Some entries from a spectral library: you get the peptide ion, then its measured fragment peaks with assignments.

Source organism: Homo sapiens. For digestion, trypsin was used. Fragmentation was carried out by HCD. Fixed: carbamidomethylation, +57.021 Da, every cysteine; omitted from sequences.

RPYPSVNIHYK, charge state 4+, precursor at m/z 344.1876
110.07 5 H immonium
112.09 3 R-NH3 immonium
113.59 7
114.09 2
119.05 4
129.10 3 y1-H2O
130.09 2 y1-NH3
136.08 79 Y immonium
147.04 3
147.11 4 y1
157.10 3 PS-CO internal
159.11 18 SV-CO internal
167.08 2 PS-H2O internal
169.10 3 SV-H2O internal
172.13 4
175.12 2
185.09 4 PS internal
187.11 5 SV internal
193.14 3
194.13 4
195.11 17
233.13 2
237.13 5 b2-NH3
254.16 100 b2
301.12 3
302.98 7
310.18 11 y2
319.84 27 y8^3
324.67 3
327.20 3 VNI internal
337.68 3 y5^2
339.69 9 precursor-H2O^4
339.93 5 precursor-NH3^4
365.19 4 NIH internal
368.19 2
371.22 2
374.20 3 y9^3
387.22 6 y6^2
389.23 7 a3
398.20 2 PSVN internal
399.21 8 b3-H2O
415.22 3
417.22 46 b3
421.73 3 y7-H2O^2
430.73 15 y7^2
435.73 10
436.22 4
447.23 11 y3
470.25 4 y8-H2O^2
479.26 32 y8^2
511.29 2 PSVNI internal
551.29 2
560.32 5 y4
561.27 3
648.34 3 PSVNIH internal
657.33 3 y5-NH3
674.36 25 y5
676.37 3
685.33 2
714.35 3
724.34 3
773.43 8 y6
860.46 14 y7
870.44 21
Confidence: high

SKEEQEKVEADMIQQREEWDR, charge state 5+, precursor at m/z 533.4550
101.07 12 Q immonium
102.06 4 E immonium
104.05 15 M immonium
120.08 11
129.07 4
129.10 18
137.12 6
175.12 19 y1
216.13 6 b2
242.15 4
245.68 6
278.19 20
319.19 18
323.70 5
357.24 8
385.24 6
405.26 4
474.21 4
476.22 7 y3
501.23 4 y7-NH3^2
509.74 20 y7^2
518.34 9
518.63 5
518.99 4
519.33 5
535.37 5
544.27 5 b9^2
551.65 6
556.25 4
562.01 14
564.76 12 y8-H2O^2
565.26 31 y8-NH3^2
573.77 100 y8^2
579.78 5 b10^2
593.34 4
594.67 13
599.02 9
604.69 13
612.79 4
628.29 4 b11-H2O^2
630.31 31 y9^2
631.68 8
637.29 19
637.36 44
637.69 7
637.80 28
638.38 6
642.39 7
646.40 22
649.82 10
664.82 12
675.04 4
695.83 7 y10^2
702.82 11 b12^2
703.81 4
703.93 5
708.08 4
713.47 9
726.09 4
731.32 6 b6
759.48 6
767.94 5
865.46 10
972.41 5
Confidence: high

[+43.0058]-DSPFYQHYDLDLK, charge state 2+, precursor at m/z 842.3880
120.08 14 F immonium
129.10 46 y1-H2O
130.09 36 y1-NH3
136.08 15 Y immonium
147.11 66 y1
157.10 8 SP-CO internal
159.04 15 b1
185.09 8 SP internal
217.13 46 PF-CO internal
242.19 11 y2-H2O
245.13 37 PF internal
246.07 10 b2
249.10 7
260.20 100 y2
266.12 8 QH internal
282.11 8
297.12 11
301.13 12 HY internal
325.11 37 b3-H2O
326.10 12
332.16 13 SPF internal
343.12 28 b3
344.14 10 DLD internal
375.22 21 y3
408.19 12 PFY internal
416.16 16 HYD internal
429.19 18 YQH internal
472.18 8 b4-H2O
488.31 23 y4
490.19 21 b4
507.21 15 YDLD internal
527.19 14
529.24 9 HYDL internal
536.25 15 PFYQ internal
590.26 14
597.79 7 y9^2
603.34 23 y5
644.27 46
673.31 10 PFYQH internal
707.28 10
719.85 16 y11^2
754.31 9
755.30 17
757.35 10
766.40 36 y6
772.33 9
898.44 8
903.46 50 y7
918.37 7 b7
935.39 20
951.40 11
1013.51 8 y8-H2O
1014.49 20 y8-NH3
1031.52 14 y8
1038.43 7
1082.46 12
1179.51 22
1194.58 29 y9
1266.54 11
1341.65 16 y10
1381.57 8
1407.55 7 b11-NH3
1424.58 10 b11
1438.70 7 y11
Confidence: high

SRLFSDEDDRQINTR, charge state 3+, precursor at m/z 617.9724
112.09 3 R-NH3 immonium
115.09 5
116.07 3
120.08 3 F immonium
157.11 3 y1-H2O
158.09 8 y1-NH3
168.07 3
170.12 3
175.12 37 y1
185.09 3
189.58 3
196.97 5
197.13 4
213.99 8
227.10 4
227.11 35 b2-NH3
233.17 4
244.14 20 b2
255.02 18
255.11 6
266.00 5
272.14 7 DR internal
273.03 24
274.02 4
276.17 7 y2
284.01 27
288.20 4
294.96 4
297.03 6
307.51 4
315.04 39
340.20 9 b3-NH3
356.16 4
373.19 6 y3-NH3
390.21 18 y3
394.23 22 y6^2
406.69 4
409.95 5
411.98 5
451.75 56 y7^2
471.99 9
485.28 4 y4-H2O
497.00 29
503.30 21 y4
513.28 4 DRQI internal
573.78 7 y9^2
614.33 6 y5-NH3
627.33 5
631.35 26 y5
688.35 7 b6-H2O
706.36 93 b6
804.89 14 y13^2
835.39 9 b7
950.42 100 b8
1062.16 6
1065.46 9 b9
1617.63 5
Confidence: high

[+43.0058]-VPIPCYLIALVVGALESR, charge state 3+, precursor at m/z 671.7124
109.10 3
115.06 2
115.09 12 a1
123.08 3
129.07 3
133.09 2
136.08 3 Y immonium
143.08 5 b1
149.04 12
157.10 3 VG internal
157.13 2 IA-CO internal
167.06 28
168.06 3
169.03 3
171.15 3
174.99 5
175.12 6 y1
183.15 15 PI-CO internal
185.13 3 IA internal
185.16 2
211.14 8 PI internal
213.16 3
240.13 21 b2
251.00 3
258.09 7 PC internal
262.15 20 y2
263.16 2
267.27 3
325.22 3 a3
325.29 44
339.27 8
353.22 3 b3
366.21 3 y7^2
372.69 4
391.19 9 y3
421.15 12 PCY internal
429.23 10
464.75 17
504.28 12 y4
514.29 3
514.79 3
521.29 7
534.24 16 IPCY internal
570.83 5
575.31 19 y5
631.29 5 PIPCY internal
632.34 100 y6
647.32 11 PCYLI internal
690.36 2
718.36 16 PCYLIA internal
731.40 67 y7
744.37 16 PIPCYL internal
830.47 28 y8
831.46 21
843.44 3
857.46 12
928.49 31
943.56 10 y9
956.53 3
1014.59 13 y10
1027.56 6
1041.58 17
1127.68 4 y11
1140.65 5
Confidence: high